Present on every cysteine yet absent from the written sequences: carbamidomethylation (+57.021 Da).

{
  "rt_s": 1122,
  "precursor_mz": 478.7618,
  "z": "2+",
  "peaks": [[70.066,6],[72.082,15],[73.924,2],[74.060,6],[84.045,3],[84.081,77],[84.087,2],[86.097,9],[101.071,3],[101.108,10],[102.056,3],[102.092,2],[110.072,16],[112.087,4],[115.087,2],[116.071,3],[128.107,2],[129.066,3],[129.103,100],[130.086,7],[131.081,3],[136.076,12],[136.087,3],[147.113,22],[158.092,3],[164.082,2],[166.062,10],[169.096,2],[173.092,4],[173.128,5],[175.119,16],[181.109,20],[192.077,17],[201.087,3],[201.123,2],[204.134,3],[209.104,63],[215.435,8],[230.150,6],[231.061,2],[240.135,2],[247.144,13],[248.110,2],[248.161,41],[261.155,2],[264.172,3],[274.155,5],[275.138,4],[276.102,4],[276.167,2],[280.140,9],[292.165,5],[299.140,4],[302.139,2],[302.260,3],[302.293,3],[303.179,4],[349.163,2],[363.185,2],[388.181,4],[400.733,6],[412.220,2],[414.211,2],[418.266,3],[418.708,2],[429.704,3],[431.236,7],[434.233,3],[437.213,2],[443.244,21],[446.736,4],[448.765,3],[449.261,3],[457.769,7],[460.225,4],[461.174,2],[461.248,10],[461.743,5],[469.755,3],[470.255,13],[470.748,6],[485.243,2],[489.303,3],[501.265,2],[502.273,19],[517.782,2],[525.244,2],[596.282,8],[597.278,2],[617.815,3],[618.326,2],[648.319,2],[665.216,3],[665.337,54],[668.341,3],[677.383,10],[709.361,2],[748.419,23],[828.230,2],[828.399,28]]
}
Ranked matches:
1. AHASTAGITK 99%
Chemical formula: C40H69N13O14
Monoisotopic mass: 955.5087 Da
Backbone bonds with an ion: 8 of 9
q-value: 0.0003
Residues whose order the peaks leave open: S4-T5
Matched peaks: 74.06 -> T immonium; 84.08 -> K-NH3 immonium; 86.10 -> L/I immonium; 101.11 -> K immonium; 110.07 -> H immonium; 129.10 -> y1-H2O; 130.09 -> y1-NH3; 147.11 -> y1; 181.11 -> a2; 209.10 -> b2; 230.15 -> y2-H2O; 248.16 -> y2; 280.14 -> b3; 349.16 -> b4-H2O; 418.27 -> y4; 434.23 -> y9-H2O++; 443.24 -> y9++; 469.76 -> precursor-H2O++; 489.30 -> y5; 596.28 -> b7; 677.38 -> y7; 709.36 -> b8; 748.42 -> y8
Likely interfering peptide: KYYAQGAR (2+, m/z 478.75): 175.12 -> y1; 292.17 -> b2; 303.18 -> y3; 431.24 -> y4; 502.27 -> y5; 665.34 -> y6; 828.40 -> y7

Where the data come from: Taxonomy: Ectocarpus siliculosus. Sample conditions: strain: Ec32; material: histones from isolated nuclei; extract: acid-extracted histones, SDS-PAGE gel band, protease digest. The enzyme used for digestion was trypsin. Data were collected with HCD fragmentation on Q Exactive HF-X.